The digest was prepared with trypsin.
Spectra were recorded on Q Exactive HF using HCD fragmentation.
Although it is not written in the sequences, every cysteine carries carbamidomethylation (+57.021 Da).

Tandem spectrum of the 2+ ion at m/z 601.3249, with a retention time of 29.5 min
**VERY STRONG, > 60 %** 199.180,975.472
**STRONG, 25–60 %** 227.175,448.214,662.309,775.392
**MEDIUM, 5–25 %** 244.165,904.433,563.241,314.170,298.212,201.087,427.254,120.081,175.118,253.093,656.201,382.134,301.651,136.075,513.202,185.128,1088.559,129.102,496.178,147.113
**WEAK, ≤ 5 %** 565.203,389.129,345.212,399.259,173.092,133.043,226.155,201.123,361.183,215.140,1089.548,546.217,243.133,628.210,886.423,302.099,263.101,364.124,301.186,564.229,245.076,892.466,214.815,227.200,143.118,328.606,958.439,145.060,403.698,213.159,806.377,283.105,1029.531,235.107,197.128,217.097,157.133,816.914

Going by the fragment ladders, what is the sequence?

Neutral mass 1200.635 Da (precursor m/z 601.3249, 2+).

Starting from water plus a proton (19.018), the y series reads from the C-terminus:
y1 175.118: +156.100 = R
y ion 361.183: +186.065 = a gap that may be W, or A + D, or E + G (this step gives no order)
y ion 448.214: +87.031 = S
y ion 563.241: +115.027 = D
y ion 662.309: +99.068 = V
y ion 775.392: +113.083 = L/I
y ion 904.433: +129.041 = E
y ion 975.472: +71.039 = A
y ion 1088.559: +113.087 = L/I
Going from the last y ion to the whole peptide (MH+): 113.08 = L/I

Series: b; read from: N-terminus; start: a proton (1.007):
b2 227.175: +226.168 = maybe L/I + L/I
b3 298.212: +71.037 = A
b4 427.254: +129.042 = E

Putting the steps together: LLAELVDS[gap 186.065]R. This is not a full sequence. L is written for L/I.

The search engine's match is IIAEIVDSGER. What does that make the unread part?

The gap of 186.065 is GE, calculated 186.064.
Total: 1200.635 Da calculated, 1200.635 Da from the precursor.

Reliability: 99%
Fragment assignments: internal SG 145.060 | internal IA-CO 157.133 | internal AE-CO 173.092 | y1 175.118 | internal IA 185.128 | a2 199.180 | internal AE 201.087 | internal IV 213.159 | internal EI-CO 215.140 | b2 227.175 | internal EI 243.133 | b3 298.212 | internal IAE 314.170 | y3 361.183 | internal DSGE 389.129 | a4 399.259 | b4 427.254 | y4 448.214 | y5-NH3 546.217 | y5 563.241 | y6 662.309 | y7 775.392 | y8-H2O 886.423 | y8 904.433 | y9-NH3 958.439 | y9 975.472 | y10 1088.559